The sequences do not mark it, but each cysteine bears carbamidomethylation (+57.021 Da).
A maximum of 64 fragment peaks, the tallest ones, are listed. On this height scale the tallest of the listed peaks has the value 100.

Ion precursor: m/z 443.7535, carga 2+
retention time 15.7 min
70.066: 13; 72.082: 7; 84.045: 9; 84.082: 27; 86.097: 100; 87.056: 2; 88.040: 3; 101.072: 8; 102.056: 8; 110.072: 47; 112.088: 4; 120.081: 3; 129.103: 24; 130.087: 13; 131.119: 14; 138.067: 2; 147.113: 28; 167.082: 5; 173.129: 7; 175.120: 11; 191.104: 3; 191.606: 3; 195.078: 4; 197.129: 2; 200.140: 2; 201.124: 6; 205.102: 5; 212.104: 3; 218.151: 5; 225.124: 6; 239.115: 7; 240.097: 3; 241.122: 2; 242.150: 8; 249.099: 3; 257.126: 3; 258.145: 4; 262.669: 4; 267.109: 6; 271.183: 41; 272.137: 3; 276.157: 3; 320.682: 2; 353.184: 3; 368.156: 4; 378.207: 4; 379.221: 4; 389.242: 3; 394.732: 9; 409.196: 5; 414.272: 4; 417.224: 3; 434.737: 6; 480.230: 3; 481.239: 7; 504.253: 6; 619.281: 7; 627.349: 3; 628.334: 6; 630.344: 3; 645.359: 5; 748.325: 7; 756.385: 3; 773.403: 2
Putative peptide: QLQQLEK - 80%; else LQQQLEK - 5%
Peak identities, taking the likeliest candidate:
- 86.097: immonium L/I
- 147.113: y1
- 84.082: immonium K-NH3
- 129.103: y1-H2O
- 130.087: y1-NH3
- 84.045: immonium E-H2O
- 242.150: b2
- 101.072: a1
- 102.056: immonium E
- 481.239: b4-NH3
- 628.334: y5-NH3
- 225.124: b2-NH3
- 645.359: y5
- 258.145: y2-H2O
- 389.242: y3
- 627.349: y5-H2O
- 276.157: y2
- 353.184: b3-NH3

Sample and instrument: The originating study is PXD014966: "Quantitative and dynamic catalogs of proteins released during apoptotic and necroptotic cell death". This sample is of Homo sapiens origin. Recorded for this sample: time: 1 h; method: label-free. The proteins underwent trypsin digestion. Ion dissociation was performed by HCD.